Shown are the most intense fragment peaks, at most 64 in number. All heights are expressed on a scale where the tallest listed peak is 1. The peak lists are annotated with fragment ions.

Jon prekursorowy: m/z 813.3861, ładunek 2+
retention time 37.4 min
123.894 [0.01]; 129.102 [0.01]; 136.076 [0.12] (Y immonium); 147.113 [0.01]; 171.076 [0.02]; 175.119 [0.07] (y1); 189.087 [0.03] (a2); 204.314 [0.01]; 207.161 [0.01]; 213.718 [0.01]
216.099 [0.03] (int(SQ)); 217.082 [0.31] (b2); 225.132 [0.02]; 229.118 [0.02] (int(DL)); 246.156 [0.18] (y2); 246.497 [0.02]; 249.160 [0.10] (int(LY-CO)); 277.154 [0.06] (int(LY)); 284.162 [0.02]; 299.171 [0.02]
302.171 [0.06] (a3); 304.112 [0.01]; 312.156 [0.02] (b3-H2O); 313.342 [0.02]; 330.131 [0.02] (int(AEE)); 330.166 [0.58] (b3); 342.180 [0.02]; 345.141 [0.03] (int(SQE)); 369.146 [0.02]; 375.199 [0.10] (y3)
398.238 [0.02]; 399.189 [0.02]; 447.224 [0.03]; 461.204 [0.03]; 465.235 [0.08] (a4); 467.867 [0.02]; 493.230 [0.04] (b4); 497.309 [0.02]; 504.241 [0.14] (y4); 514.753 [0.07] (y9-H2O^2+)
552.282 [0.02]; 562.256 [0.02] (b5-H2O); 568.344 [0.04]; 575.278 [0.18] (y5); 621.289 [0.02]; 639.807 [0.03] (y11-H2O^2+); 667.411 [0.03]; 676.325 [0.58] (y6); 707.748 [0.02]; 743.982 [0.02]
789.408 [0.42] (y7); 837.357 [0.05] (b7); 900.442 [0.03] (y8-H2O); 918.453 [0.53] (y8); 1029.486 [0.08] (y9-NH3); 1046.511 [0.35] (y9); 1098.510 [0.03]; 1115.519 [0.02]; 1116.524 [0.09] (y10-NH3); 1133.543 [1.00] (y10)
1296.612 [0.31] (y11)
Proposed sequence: TDLYSQEITAEEAR (confidence 99%)
PTMs: none; Calculated monoisotopic mass: 1624.7580 Da; Precursor error: -0.2 ppm; Bond coverage: 12 of 13; Species: Homo sapiens; Order not shown by the fragments: T1-D2

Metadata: The sample under study is from Homo sapiens. Fragmentation used: HCD.